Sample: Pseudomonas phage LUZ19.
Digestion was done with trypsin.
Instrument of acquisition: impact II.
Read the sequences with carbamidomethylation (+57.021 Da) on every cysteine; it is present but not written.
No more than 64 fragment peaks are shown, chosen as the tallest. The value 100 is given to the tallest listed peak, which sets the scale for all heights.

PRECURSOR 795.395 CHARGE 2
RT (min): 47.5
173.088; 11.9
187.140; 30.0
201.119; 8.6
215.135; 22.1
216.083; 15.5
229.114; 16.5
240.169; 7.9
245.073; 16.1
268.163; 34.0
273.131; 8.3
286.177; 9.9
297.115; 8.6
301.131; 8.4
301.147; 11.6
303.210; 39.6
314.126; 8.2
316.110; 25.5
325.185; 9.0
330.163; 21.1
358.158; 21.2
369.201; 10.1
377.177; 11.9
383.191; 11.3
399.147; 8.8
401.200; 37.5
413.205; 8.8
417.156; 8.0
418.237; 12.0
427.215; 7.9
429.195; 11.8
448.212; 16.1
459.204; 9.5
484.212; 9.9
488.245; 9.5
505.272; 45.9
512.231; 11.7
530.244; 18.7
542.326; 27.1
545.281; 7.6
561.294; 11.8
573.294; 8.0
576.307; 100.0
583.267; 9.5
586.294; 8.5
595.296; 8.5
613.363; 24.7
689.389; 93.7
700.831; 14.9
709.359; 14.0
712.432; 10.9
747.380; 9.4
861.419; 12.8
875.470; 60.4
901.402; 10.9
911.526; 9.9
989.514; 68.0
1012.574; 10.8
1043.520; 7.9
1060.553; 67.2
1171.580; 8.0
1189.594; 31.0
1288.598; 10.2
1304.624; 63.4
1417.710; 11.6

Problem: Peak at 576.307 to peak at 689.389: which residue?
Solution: The match is leucine or isoleucine (L/I): gap 113.082, residue mass 113.084.

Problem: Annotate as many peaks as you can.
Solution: 303.210 y2; 418.237 y3; 505.272 y4; 576.307 y5; 689.389 y6; 875.470 y7; 989.514 y8; 1060.553 y9; 1189.594 y10; 595.296 y10(2+); 1304.624 y11; 1417.710 y12; 709.359 y12(2+); 286.177 b3; 401.200 b4; 530.244 b5; 901.402 b8; 488.245 y4-NH3; 1043.520 y9-NH3; 1171.580 y10-H2O; 586.294 y10-H2O(2+); 700.831 y12-NH3(2+); 268.163 b3-H2O; 383.191 b4-H2O; 512.231 b5-H2O; 583.267 b6-H2O; 273.131 internal NW-CO; 301.131 internal NW; 316.110 internal DEA; 330.163 internal TID; 358.158 internal IDE; 429.195 internal IDEA; 459.204 internal TIDE

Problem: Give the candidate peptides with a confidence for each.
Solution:
1. ATIDEANWLASDRK [near certain]

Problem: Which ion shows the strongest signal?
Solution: At m/z 576.307 the ion is y5, which denotes the last 5 residues (ASDRK), charge 1+.

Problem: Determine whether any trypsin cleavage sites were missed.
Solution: 1, C-terminal to R13.